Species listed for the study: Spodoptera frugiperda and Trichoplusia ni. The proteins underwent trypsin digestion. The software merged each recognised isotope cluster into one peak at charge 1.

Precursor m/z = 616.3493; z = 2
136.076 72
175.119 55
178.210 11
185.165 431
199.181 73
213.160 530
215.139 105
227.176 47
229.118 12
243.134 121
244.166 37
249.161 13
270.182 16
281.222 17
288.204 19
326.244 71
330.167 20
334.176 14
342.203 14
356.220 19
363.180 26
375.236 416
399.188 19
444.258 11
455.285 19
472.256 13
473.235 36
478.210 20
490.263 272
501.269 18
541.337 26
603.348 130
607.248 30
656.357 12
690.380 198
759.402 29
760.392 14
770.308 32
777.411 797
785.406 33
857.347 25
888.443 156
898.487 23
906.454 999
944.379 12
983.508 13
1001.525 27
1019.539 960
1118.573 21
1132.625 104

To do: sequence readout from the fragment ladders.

Neutral mass 1230.684 Da (precursor m/z 616.3493, 2+).

y series, reading in from the C-terminus, initial value water plus a proton (19.018):
y1 175.119: +156.101 = R
y2 288.204: +113.085 = L/I
y3 375.236: +87.032 = S
y4 490.263: +115.027 = maybe D
y5 603.348: +113.085 = L/I
y6 690.380: +87.032 = S
y7 777.411: +87.031 = S
y8 906.454: +129.043 = E
y9 1019.539: +113.085 = L/I
y10 1132.625: +113.086 = L/I
Remaining mass between the last y ion and MH+: 99.07 = V

b series read N-terminus first; origin at a proton (1.007):
b2 213.160: +212.153 = a gap that could be L/I + V
b3 326.244: +113.084 = L/I
b4 455.285: +129.041 = E

These steps get as far as VLLESSL<gap 115.027>SLR, leaving the gaps open. L stands for leucine or isoleucine, which have the same mass.

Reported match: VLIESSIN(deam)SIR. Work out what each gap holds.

115.027: N(deam), 115.027 by calculation
Calculated mass 1230.682 Da; observed 1230.684 Da.

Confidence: firm
Assignments:
175.119,y1
185.165,a2
199.181,int. LI-CO
213.160,b2
215.139,int. IE-CO
227.176,int. LI
229.118,int. IN(deam)
243.134,int. IE
288.204,y2
326.244,b3
330.167,int. IES
356.220,int. LIE
375.236,y3
455.285,b4
472.256,y4-H2O
473.235,y4-NH3
490.263,y4
501.269,y9-H2O++
603.348,y5
690.380,y6
759.402,y7-H2O
760.392,y7-NH3
777.411,y7
888.443,y8-H2O
906.454,y8
1001.525,y9-H2O
1019.539,y9
1132.625,y10